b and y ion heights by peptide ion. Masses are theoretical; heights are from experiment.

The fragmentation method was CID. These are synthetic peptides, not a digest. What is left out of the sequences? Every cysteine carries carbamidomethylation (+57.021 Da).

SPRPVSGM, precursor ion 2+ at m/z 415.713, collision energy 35
```text
150.06[0.500] = y1
185.09[0.040] = b2
207.08[0.400] = y2
294.11[0.470] = y3
312.68[0.030] = b6++
323.67[0.080] = y6++
341.19[0.470] = b3
372.20[0.140] = y7++
393.18[0.200] = y4
490.23[0.340] = y5
537.31[1.000] = b5
624.35[0.730] = b6
646.33[0.120] = y6
681.37[0.840] = b7
```

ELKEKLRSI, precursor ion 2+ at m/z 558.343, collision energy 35
```text
219.13[0.020] = y2
243.13[0.020] = b2
371.23[0.040] = b3
373.23[0.010] = y6++
375.24[0.210] = y3
437.28[0.780] = y7++
449.28[0.120] = b7++
488.32[0.370] = y4
492.80[0.720] = b8++
493.82[1.000] = y8++
500.27[0.130] = b4
616.41[0.470] = y5
628.37[0.040] = b5
741.45[0.030] = b6
745.46[0.590] = y6
873.55[0.110] = y7
897.55[0.010] = b7
984.58[0.020] = b8
```

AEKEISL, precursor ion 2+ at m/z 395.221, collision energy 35
```text
132.10[0.210] = y1
201.09[0.430] = b2
219.13[0.420] = y2
329.18[0.090] = b3
332.22[0.030] = y3
359.70[0.030] = y6++
458.22[0.060] = b4
461.26[0.030] = y4
571.31[0.520] = b5
589.36[1.000] = y5
658.34[0.570] = b6
718.40[0.060] = y6
```

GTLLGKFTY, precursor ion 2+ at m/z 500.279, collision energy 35
```text
159.08[0.010] = b2
182.08[0.180] = y1
272.16[0.140] = b3
283.13[0.110] = y2
385.24[0.390] = b4
409.74[0.040] = b8++
421.24[0.290] = y7++
430.20[0.030] = y3
442.27[0.030] = b5
471.77[0.010] = y8++
558.29[0.050] = y4
570.36[0.040] = b6
615.31[1.000] = y5
717.43[0.130] = b7
728.40[0.310] = y6
818.48[0.390] = b8
841.48[0.080] = y7
```

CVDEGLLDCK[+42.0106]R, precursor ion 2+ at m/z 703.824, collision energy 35
```text
260.11[0.130] = b2
345.22[0.080] = y2
367.19[0.020] = y5++
375.13[0.190] = b3
452.24[0.030] = y7++
504.18[0.320] = b4
505.26[0.350] = y3
516.76[0.060] = y8++
561.20[0.070] = b5
574.27[0.070] = y9++
616.77[0.060] = b10++
620.28[1.000] = y4
623.81[0.050] = y10++
674.28[0.350] = b6
733.37[0.870] = y5
787.37[0.320] = b7
846.45[0.190] = y6
902.39[0.220] = b8
903.47[0.590] = y7
1032.51[0.270] = y8
1062.42[0.050] = b9
1147.54[0.780] = y9
1232.53[0.110] = b10
```

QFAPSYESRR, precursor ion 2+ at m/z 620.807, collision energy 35
```text
175.12[0.190] = y1
276.13[0.286] = b2
331.22[0.143] = y2
347.17[0.428] = b3
355.68[0.095] = y5++
399.20[0.095] = y6++
418.25[0.619] = y3
444.22[0.095] = b4
447.73[1.000] = y7++
483.24[0.762] = y8++
531.26[0.333] = b5
533.75[0.428] = b9++
547.29[0.333] = y4
556.78[0.810] = y9++
694.32[0.095] = b6
710.36[0.095] = y5
797.39[0.095] = y6
823.36[0.238] = b7
894.44[0.476] = y7
910.39[0.095] = b8
965.48[0.381] = y8
1066.50[0.571] = b9
1112.55[0.190] = y9
```

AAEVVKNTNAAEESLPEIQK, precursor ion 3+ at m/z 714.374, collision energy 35
```text
272.12[0.020] = b3
275.17[0.020] = y2
371.19[0.030] = b4
388.26[0.030] = y3
470.26[0.060] = b5
499.77[0.040] = b10++
517.30[0.020] = y4
535.29[0.050] = b11++
536.78[0.010] = y9++
572.30[0.020] = y10++
598.36[0.020] = b6
599.81[0.080] = b12++
607.82[0.020] = y11++
614.35[1.000] = y5
664.33[0.200] = b13++
707.84[0.010] = b14++
727.43[0.120] = y6
764.39[0.230] = b15++
812.91[0.020] = b16++
813.45[0.030] = b8
814.47[0.130] = y7
836.43[0.010] = y15++
877.43[0.030] = b17++
885.97[0.030] = y16++
927.49[0.040] = b9
933.98[0.080] = b18++
935.50[0.030] = y17++
943.51[0.080] = y8
998.53[0.180] = b10
1000.02[0.010] = y18++
1069.56[0.060] = b11
1072.55[0.050] = y9
1143.59[0.020] = y10
1198.61[0.020] = b12
1527.76[0.010] = b15
```

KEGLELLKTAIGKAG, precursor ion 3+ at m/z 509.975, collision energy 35
```text
147.08[0.020] = y2
258.14[0.030] = b2
275.17[0.020] = y3
309.18[0.040] = y7++
332.19[0.120] = y4
373.23[0.090] = y8++
392.23[0.010] = b7++
428.25[0.020] = b4
429.77[0.030] = y9++
445.28[0.220] = y5
456.28[0.040] = b8++
486.32[0.110] = y10++
516.31[0.100] = y6
542.32[0.140] = b10++
550.84[0.040] = y11++
557.29[0.080] = b5
598.87[0.120] = b11++
607.38[0.030] = y12++
617.36[0.390] = y7
627.38[0.110] = b12++
635.89[0.320] = y13++
670.38[0.140] = b6
691.42[0.760] = b13++
700.41[1.000] = y14++
726.94[0.020] = b14++
745.46[0.080] = y8
783.46[0.370] = b7
858.54[0.020] = y9
911.56[0.150] = b8
```

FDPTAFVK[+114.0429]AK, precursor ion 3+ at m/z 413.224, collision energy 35
```text
147.11[0.020] = y1
218.15[0.090] = y2
230.65[0.020] = y3++
263.10[0.270] = b2
280.18[0.100] = y4++
353.72[0.090] = y5++
460.29[0.380] = y3
461.20[0.090] = b4
488.28[1.000] = y8++
510.76[0.060] = b8++
532.24[0.150] = b5
545.80[0.080] = y9++
559.36[0.140] = y4
679.31[0.230] = b6
706.42[0.020] = y5
777.46[0.010] = y6
778.38[0.020] = b7
```

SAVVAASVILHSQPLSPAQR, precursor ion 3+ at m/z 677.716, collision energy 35
```text
236.14[0.010] = y4++
258.14[0.080] = b3
303.18[0.040] = y2
357.21[0.090] = b4
374.21[0.030] = y3
384.72[0.560] = y7++
428.25[0.090] = b5
448.75[0.010] = y8++
471.27[0.140] = y4
492.27[0.060] = y9++
499.29[0.120] = b6
524.81[0.320] = b11++
558.30[0.230] = y5
560.80[0.520] = y10++
568.33[0.130] = b12++
586.32[0.100] = b7
617.34[0.150] = y11++
632.36[0.640] = b13++
671.38[0.080] = y6
685.39[0.040] = b8
723.41[0.180] = y13++
737.42[0.130] = b15++
766.93[0.320] = y14++
768.44[1.000] = y7
780.94[0.090] = b16++
798.47[0.090] = b9
802.45[0.400] = y15++
829.47[0.070] = b17++
837.97[0.300] = y16++
864.99[0.040] = b18++
887.50[0.290] = y17++
896.49[0.040] = y8
911.56[0.250] = b10
929.02[0.040] = b19++
937.04[0.060] = y18++
972.55[0.030] = y19++
983.53[0.030] = y9
1048.61[0.200] = b11
1135.65[0.020] = b12
1263.71[0.240] = b13
```

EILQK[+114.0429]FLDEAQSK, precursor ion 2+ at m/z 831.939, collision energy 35
```text
234.14[0.020] = y2
243.13[0.020] = b2
356.22[0.020] = b3
362.20[0.080] = y3
433.24[0.280] = y4
484.28[0.210] = b4
562.28[0.510] = y5
590.30[0.140] = y9++
615.82[0.020] = b9++
654.33[0.270] = y10++
677.31[0.630] = y6
710.88[1.000] = y11++
726.41[0.140] = b5
758.89[0.020] = b12++
767.42[0.070] = y12++
790.39[0.460] = y7
873.48[0.070] = b6
937.46[0.960] = y8
986.57[0.170] = b7
1101.59[0.200] = b8
1179.60[0.510] = y9
1230.64[0.100] = b9
1301.67[0.080] = b10
1307.66[0.090] = y10
1420.74[0.040] = y11
1429.73[0.090] = b11
1516.76[0.040] = b12
```

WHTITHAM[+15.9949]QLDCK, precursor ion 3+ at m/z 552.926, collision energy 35
```text
307.14[0.530] = y2
324.15[0.260] = b2
388.70[0.020] = b6++
422.17[0.030] = y3
424.21[0.030] = b7++
425.19[0.020] = b3
441.20[0.040] = y7++
497.73[0.020] = b8++
509.73[0.040] = y8++
535.25[0.070] = y4
538.28[0.020] = b4
560.25[0.030] = y9++
616.79[0.050] = y10++
618.30[0.020] = b10++
663.31[0.020] = y5
667.32[1.000] = y11++
675.82[0.440] = b11++
735.85[0.120] = y12++
755.83[0.030] = b12++
810.35[0.040] = y6
881.39[0.020] = y7
```